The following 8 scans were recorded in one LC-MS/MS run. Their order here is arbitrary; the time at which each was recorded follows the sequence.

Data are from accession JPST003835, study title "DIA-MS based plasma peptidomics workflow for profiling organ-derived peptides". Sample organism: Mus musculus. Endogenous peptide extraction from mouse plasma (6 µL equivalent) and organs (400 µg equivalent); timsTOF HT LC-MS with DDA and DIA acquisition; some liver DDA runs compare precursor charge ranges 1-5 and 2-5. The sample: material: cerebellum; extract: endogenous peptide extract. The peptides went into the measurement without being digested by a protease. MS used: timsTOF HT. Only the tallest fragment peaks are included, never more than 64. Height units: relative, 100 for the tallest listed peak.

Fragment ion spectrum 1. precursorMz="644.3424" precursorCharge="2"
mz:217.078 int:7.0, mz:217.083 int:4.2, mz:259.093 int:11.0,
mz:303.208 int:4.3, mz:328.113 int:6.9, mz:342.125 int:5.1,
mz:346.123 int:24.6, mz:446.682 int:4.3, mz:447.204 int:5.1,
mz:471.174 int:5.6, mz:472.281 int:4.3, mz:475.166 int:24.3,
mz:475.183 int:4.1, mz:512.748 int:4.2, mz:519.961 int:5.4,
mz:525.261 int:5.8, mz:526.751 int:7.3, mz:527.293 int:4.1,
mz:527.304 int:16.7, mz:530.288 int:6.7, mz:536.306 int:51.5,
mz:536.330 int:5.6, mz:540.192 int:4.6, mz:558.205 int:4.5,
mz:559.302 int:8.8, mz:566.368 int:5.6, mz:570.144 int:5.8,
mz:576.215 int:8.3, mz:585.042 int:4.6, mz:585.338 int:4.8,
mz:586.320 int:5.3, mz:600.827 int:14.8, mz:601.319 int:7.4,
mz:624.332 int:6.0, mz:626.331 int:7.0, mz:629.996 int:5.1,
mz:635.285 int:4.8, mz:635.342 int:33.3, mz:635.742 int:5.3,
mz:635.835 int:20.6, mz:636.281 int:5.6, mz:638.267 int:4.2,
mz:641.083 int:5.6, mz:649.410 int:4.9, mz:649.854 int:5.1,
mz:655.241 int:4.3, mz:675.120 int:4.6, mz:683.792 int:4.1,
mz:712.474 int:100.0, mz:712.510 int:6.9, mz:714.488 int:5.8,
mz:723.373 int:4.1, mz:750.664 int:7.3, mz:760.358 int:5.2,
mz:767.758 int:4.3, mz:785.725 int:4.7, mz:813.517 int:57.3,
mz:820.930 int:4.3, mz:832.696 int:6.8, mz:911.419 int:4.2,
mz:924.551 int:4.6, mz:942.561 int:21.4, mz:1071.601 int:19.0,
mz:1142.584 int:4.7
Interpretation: SEEETPAKLGVK (0.99)
What each peak is:
217.083: b2
259.093: int. EE
328.113: b3-H2O
346.123: b3
475.166: b4
512.748: b10-H2O++
527.304: y10-H2O++
536.306: y10++
558.205: b5-H2O
566.368: int. PAKLGV
576.215: b5
600.827: y11++
635.342: precursor-H2O++
635.835: precursor-NH3++
712.474: y7
813.517: y8
924.551: y9-H2O
942.561: y9
1071.601: y10
tR = 10.8 min

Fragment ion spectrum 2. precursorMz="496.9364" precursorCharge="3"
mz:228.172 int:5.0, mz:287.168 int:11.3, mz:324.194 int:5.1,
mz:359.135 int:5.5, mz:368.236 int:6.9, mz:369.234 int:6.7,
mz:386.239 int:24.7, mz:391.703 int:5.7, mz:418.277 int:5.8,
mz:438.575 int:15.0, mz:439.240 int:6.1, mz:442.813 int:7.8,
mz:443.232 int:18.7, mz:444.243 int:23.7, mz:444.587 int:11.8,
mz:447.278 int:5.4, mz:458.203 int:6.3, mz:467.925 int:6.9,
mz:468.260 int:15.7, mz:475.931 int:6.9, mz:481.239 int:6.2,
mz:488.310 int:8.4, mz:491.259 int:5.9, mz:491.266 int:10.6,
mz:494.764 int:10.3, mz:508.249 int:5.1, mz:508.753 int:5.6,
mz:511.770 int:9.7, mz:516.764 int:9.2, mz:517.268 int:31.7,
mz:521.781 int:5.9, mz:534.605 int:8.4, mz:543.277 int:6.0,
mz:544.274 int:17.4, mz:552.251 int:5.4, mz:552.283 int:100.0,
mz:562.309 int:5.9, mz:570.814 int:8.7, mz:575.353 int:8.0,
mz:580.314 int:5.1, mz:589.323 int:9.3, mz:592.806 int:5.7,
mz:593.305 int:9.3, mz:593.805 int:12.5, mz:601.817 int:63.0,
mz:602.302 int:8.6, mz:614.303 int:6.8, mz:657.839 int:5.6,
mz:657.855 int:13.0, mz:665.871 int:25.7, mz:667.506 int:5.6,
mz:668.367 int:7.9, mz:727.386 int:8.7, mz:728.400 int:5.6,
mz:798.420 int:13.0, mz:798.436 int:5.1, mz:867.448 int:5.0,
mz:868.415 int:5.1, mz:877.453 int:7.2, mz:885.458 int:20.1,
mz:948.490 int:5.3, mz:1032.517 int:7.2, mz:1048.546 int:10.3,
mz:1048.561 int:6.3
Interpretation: SAKVAFSAIRSTNH (0.99)
What each peak is:
228.172: int. KV
287.168: b3
368.236: b4-H2O
386.239: b4
443.232: y8++
444.243: y12+++
458.203: y4
467.925: y13+++
491.259: precursor-NH3+++
508.249: y9-NH3++
508.753: y9-NH3++ 13C
516.764: y9++
543.277: y10-H2O++
552.283: y10++
592.806: y11-H2O++
593.305: y11-NH3++
593.805: y11-NH3++ 13C
601.817: y11++
614.303: y5
665.871: y12++
727.386: y6
798.420: y7
867.448: y8-H2O
868.415: y8-NH3
885.458: y8
1032.517: y9
tR = 12.5 min

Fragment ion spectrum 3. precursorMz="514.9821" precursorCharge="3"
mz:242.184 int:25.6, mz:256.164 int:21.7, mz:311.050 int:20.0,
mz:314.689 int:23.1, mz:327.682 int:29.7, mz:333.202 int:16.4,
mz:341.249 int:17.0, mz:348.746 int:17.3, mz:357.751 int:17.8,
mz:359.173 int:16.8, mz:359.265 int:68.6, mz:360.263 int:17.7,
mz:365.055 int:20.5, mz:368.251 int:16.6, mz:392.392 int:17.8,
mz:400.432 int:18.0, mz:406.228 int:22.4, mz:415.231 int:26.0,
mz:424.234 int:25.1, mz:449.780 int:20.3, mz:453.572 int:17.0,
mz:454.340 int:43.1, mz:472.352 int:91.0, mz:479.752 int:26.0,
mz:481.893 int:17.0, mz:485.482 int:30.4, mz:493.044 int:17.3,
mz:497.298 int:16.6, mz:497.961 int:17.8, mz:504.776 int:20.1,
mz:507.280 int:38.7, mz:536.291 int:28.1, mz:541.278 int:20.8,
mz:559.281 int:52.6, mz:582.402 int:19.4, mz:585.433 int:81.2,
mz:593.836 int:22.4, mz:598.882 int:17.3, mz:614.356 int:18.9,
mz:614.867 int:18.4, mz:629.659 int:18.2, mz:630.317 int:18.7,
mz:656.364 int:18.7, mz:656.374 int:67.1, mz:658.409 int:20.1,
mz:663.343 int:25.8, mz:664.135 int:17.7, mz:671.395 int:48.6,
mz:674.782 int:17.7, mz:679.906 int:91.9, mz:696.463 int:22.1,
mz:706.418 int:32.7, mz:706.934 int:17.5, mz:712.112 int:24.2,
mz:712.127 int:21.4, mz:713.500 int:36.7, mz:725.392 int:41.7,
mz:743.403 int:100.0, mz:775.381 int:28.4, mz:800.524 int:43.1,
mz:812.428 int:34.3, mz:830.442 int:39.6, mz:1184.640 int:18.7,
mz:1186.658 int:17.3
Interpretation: AISRDLSSQLLKVL (0.99)
What each peak is:
242.184: int. LK
359.265: y3
454.340: y4-H2O
472.352: y4
479.752: b9++
536.291: b10++
585.433: y5
656.374: b6
671.395: y12-NH3++
679.906: y12++
696.463: y6-NH3
706.418: b13++
713.500: y6
725.392: b7-H2O
743.403: b7
800.524: y7
812.428: b8-H2O
830.442: b8
tR = 39.9 min

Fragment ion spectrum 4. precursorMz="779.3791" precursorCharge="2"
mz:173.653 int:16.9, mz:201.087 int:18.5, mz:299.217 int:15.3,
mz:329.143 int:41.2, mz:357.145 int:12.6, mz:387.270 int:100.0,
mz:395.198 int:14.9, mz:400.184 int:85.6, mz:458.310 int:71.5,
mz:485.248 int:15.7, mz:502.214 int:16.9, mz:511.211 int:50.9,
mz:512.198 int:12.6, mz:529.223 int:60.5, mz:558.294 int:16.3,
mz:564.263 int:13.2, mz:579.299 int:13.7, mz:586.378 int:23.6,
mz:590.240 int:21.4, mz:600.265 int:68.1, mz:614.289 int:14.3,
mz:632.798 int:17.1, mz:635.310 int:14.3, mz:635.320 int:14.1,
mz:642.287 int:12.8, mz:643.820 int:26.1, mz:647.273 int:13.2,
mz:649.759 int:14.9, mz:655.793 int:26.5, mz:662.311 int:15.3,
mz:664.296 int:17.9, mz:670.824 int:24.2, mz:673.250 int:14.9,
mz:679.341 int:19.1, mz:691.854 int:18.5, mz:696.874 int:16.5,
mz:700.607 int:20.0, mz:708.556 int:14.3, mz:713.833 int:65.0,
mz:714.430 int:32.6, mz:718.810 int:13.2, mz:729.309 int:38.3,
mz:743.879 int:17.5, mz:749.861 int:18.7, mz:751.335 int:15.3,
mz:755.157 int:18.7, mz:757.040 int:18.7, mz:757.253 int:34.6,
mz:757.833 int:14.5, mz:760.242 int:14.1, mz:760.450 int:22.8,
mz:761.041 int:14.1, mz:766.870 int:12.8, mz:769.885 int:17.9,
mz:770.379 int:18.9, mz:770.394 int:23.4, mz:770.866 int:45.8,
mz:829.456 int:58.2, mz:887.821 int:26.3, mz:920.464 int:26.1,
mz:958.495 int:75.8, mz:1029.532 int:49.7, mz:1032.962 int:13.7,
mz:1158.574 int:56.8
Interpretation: AEAQEAEDQQARVL (0.99)
What each peak is:
201.087: b2
329.143: int. EAQ
387.270: y3
400.184: b4
458.310: y4
511.211: b5-H2O
512.198: b5-NH3
529.223: b5
600.265: b6
635.310: y11-NH3++
643.820: y11++
655.793: b12-NH3++
664.296: b12++
670.824: y12-NH3++
679.341: y12++
713.833: b13++
714.430: y6
729.309: b7
770.379: precursor-H2O++
770.866: precursor-NH3++
829.456: y7
958.495: y8
1029.532: y9
1158.574: y10
tR = 14.3 min

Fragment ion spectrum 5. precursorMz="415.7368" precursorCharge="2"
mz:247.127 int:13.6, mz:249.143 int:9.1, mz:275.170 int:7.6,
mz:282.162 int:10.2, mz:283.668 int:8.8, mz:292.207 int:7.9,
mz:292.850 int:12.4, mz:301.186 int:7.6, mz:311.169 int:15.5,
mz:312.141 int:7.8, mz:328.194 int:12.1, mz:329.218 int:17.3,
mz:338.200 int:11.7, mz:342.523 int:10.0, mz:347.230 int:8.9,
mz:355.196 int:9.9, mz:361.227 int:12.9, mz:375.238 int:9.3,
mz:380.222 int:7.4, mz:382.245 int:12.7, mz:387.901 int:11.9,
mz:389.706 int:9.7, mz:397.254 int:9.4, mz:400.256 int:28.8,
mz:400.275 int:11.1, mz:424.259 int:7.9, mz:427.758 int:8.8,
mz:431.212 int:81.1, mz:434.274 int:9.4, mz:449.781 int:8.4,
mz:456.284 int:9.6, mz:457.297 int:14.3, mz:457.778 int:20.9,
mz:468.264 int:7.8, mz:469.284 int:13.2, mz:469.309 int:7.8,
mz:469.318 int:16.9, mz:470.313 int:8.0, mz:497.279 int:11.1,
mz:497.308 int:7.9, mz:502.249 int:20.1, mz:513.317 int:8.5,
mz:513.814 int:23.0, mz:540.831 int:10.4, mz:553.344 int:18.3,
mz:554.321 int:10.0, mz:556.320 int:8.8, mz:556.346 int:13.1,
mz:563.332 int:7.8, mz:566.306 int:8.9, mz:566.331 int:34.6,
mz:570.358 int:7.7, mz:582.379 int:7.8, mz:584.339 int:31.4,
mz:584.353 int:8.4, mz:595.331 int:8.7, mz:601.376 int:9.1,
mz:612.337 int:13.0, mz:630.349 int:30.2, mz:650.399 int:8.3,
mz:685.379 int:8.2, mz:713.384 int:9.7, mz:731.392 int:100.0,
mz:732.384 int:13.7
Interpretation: VTKAPSLD (0.99)
What each peak is:
247.127: y2
283.668: b6-H2O++
301.186: int. TKA
329.218: b3
382.245: b4-H2O
400.256: b4
431.212: y4
469.309: a5
497.308: b5
502.249: y5
556.346: a6
566.331: b6-H2O
584.339: b6
612.337: y6-H2O
630.349: y6
713.384: y7-H2O
731.392: y7
tR = 10.2 min

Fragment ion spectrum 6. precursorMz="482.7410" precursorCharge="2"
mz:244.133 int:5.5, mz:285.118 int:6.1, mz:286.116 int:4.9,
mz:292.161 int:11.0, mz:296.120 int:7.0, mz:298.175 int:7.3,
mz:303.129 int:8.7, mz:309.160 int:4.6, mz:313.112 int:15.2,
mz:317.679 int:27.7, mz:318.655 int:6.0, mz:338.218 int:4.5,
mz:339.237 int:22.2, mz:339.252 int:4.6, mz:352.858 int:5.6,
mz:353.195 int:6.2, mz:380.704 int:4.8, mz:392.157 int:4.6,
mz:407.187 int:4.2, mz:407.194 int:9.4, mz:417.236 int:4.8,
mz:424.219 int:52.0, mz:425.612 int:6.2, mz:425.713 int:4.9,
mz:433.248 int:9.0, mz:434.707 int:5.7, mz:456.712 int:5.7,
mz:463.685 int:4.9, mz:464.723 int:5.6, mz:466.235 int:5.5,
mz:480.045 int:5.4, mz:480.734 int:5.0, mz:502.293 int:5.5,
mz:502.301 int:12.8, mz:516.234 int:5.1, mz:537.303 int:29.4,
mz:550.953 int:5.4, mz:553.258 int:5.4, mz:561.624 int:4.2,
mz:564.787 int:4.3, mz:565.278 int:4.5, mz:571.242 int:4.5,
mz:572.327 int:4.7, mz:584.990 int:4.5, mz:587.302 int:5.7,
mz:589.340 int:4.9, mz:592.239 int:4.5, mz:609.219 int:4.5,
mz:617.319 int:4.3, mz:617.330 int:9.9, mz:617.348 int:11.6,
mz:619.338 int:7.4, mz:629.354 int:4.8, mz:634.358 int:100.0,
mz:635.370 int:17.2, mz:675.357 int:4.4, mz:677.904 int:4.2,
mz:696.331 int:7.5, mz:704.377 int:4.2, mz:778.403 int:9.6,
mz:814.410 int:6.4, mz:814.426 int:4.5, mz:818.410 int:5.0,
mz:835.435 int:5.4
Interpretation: EGGSPIKYN (0.99)
What each peak is:
296.120: y2
298.175: int. SPI
313.112: b4-H2O
317.679: y5++
339.237: int. PIK
380.704: y7-H2O++
407.194: y3-NH3
424.219: y3
502.301: int. PIKY
537.303: y4
617.330: y5-NH3
634.358: y5
778.403: y7
814.410: b8-H2O
818.410: y8-NH3
835.435: y8
tR = 10.3 min

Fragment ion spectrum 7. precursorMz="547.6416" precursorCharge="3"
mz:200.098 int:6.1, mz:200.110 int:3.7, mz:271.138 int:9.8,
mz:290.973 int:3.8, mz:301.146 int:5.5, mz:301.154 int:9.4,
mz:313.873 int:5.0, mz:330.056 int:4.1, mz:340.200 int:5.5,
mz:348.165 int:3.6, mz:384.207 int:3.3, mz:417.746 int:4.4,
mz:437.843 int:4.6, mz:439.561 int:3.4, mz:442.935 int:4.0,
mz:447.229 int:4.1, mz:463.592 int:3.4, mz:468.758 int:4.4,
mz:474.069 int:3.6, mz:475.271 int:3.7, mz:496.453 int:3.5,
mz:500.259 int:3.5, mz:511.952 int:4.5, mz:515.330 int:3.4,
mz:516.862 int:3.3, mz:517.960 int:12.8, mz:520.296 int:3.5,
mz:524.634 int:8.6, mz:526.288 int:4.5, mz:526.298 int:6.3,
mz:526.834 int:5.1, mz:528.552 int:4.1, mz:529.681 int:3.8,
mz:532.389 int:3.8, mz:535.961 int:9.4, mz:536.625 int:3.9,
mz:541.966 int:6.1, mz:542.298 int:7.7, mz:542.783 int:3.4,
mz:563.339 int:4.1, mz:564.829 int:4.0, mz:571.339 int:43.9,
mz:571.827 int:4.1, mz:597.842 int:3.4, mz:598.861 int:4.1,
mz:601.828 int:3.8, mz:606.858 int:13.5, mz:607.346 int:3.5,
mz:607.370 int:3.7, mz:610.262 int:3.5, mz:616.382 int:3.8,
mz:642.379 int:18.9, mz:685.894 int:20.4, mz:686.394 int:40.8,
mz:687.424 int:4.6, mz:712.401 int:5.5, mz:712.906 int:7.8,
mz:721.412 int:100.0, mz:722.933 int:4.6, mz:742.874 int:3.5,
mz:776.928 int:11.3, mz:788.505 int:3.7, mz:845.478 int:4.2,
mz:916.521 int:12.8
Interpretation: AQASAAPKAGTATGRIVA (0.99)
What each peak is:
271.138: b3
301.154: int. ASAA
515.330: y5
526.298: int. PKAGTA
541.966: precursor-NH3+++
542.298: precursor-NH3+++ 13C
571.339: y12++
597.842: y13-H2O++
606.858: y13++
616.382: y6
642.379: y14++
685.894: y15++
687.424: y7
712.401: y16-H2O++
712.906: y16-NH3++
721.412: y16++
776.928: y17-NH3++
845.478: y9
916.521: y10
tR = 11.8 min

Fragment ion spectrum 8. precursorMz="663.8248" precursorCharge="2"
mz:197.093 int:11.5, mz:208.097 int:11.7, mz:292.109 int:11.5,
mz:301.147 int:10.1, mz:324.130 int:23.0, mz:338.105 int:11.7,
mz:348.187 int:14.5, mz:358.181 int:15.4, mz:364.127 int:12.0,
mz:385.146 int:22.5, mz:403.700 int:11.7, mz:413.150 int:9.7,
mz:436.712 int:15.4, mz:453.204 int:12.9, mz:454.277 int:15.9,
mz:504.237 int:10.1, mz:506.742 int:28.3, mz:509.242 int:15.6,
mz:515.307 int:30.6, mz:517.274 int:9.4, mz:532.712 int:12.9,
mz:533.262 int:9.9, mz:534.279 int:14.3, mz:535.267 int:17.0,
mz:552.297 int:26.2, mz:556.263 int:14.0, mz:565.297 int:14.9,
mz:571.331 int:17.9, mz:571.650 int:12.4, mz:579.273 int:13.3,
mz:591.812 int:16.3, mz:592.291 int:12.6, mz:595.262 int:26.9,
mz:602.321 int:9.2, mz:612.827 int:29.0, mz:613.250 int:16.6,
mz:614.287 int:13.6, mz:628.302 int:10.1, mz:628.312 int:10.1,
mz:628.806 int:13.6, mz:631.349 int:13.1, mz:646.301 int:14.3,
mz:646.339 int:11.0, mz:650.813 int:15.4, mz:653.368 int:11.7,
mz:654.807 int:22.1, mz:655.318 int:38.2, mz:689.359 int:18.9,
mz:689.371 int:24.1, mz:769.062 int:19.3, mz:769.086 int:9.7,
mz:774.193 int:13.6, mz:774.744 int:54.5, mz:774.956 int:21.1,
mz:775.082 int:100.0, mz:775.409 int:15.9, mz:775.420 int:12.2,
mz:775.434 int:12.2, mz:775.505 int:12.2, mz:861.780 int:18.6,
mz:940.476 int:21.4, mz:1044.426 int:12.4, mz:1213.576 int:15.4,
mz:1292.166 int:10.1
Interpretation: AHDGKEHRFMV (0.95)
What each peak is:
324.130: b3
509.242: b5
535.267: y4-NH3
552.297: y4
628.302: y10++
628.806: y10++ 13C
654.807: precursor-H2O++
655.318: precursor-NH3++
689.359: y5
tR = 8.6 min